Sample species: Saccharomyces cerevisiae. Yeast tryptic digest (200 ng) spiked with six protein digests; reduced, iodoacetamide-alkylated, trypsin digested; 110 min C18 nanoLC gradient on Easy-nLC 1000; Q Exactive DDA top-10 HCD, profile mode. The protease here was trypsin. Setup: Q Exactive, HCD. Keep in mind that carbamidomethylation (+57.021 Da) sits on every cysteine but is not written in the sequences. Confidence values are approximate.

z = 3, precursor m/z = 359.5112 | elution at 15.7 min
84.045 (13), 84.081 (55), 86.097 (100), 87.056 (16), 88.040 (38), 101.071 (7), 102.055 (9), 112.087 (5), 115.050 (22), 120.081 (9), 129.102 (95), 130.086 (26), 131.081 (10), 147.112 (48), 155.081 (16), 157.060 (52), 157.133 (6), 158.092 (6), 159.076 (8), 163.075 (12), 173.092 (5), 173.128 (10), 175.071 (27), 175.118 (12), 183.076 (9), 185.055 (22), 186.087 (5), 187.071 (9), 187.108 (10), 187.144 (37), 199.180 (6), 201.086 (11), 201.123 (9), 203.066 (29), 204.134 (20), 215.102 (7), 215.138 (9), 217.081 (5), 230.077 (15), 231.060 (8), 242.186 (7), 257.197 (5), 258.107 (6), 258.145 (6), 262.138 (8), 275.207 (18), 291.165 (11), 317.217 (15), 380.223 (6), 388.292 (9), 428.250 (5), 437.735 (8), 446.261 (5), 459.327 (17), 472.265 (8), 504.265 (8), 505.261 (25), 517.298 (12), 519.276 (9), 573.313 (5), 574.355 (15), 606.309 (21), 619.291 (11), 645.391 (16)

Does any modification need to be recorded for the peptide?
Negative.

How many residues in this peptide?
10 residues in total.

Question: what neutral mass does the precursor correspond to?
Take the m/z, subtract 1.00728, multiply what remains by 3, and you get 1075.512 Da.

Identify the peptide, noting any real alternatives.
SDDNADALKK
Confidence: 99%
Next best: -

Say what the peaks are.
[(147.112, "y1 +K"), (275.207, "y2 +K"), (388.292, "y3 +L"), (459.327, "y4 +A"), (574.355, "y5 +D"), (645.391, "y6 +A"), (380.223, "y7^2 +N"), (437.735, "y8^2 +D"), (203.066, "b2 +SD"), (129.102, "y1-18"), (130.086, "y1-17"), (257.197, "y2-18"), (185.055, "b2-18"), (175.071, "a2"), (258.107, "internal ADA"), (428.250, "internal DALK"), (84.081, "immonium K-17"), (86.097, "immonium L/I"), (87.056, "immonium N"), (88.040, "immonium D")]

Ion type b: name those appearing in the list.
b2.

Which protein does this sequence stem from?
Adenylate kinase (ADK1, P07170), residues 168 to 177.